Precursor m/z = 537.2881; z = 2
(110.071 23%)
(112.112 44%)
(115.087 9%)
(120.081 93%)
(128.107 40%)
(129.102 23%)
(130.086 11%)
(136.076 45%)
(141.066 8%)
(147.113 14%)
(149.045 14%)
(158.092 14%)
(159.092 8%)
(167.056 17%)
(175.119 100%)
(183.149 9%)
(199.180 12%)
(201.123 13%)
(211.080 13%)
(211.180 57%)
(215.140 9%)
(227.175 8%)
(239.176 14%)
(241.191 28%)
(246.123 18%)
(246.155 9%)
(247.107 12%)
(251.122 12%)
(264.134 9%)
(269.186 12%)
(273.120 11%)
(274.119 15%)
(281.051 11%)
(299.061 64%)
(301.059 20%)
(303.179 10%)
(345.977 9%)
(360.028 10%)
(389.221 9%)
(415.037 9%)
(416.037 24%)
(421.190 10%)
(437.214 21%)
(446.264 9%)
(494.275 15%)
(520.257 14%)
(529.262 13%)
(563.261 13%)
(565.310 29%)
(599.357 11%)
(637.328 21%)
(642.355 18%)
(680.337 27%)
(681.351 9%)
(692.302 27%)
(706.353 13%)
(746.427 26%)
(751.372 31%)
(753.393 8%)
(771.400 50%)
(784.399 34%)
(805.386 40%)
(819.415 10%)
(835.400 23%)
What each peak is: y1 +R 175.119; y2 +Q 303.179; y4 +ME 563.261; y5 +E 692.302; y6 +I 805.386; b2 +[Acetyl]-LL 269.186; b5 +IEM 642.355; b6 +E 771.400; y1-NH3 158.092; a1 128.107; a2 241.191
Ranking:
#1 [Acetyl]-LLIEMEQR - leaning, 75%
Precursor neutral mass: 1072.562 Da

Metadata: The sample comes from Homo sapiens. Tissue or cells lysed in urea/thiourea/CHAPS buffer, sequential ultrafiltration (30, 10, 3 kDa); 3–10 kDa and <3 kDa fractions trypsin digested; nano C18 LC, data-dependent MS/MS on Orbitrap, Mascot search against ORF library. Cleavage enzyme: trypsin. Setup: Orbitrap Fusion Lumos, HCD.